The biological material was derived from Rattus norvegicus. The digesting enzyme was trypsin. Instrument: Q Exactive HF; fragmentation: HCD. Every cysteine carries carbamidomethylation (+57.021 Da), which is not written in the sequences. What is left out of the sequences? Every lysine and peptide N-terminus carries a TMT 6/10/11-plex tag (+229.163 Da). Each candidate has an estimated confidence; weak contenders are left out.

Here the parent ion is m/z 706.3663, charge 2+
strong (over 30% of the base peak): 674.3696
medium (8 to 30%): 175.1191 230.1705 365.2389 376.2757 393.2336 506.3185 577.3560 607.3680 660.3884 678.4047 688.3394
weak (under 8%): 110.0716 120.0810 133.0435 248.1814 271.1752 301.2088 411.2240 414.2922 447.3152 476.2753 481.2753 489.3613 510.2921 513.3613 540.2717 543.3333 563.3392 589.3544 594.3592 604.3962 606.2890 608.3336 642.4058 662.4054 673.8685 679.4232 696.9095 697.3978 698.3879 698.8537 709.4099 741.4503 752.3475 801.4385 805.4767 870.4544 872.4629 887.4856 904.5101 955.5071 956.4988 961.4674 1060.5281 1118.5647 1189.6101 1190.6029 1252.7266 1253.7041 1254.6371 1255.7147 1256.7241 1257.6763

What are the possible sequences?
YM(ox)PDICVIR, 95%

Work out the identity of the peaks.
133.0435 is immonium C(cam), 175.1191 is y1, 230.1705 is intact tag, 271.1752 is y2-NH3, 365.2389 is a1, 393.2336 is b1, 540.2717 is b2, 660.3884 is y5, 674.3696 is precursor-CH4SO++, 752.3475 is b4, 801.4385 is b5-CH4SO, 872.4629 is y7, 955.5071 is y8-CH4SO, 961.4674 is b6-CH4SO, 1060.5281 is b7-CH4SO

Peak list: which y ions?
y1, y5 and y7.

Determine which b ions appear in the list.
b1, b2 and b4.

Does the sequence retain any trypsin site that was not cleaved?
Zero.

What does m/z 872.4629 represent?
Ion y7 is the peak at m/z 872.4629: the last 7 residues (PDICVIR), charge 1+.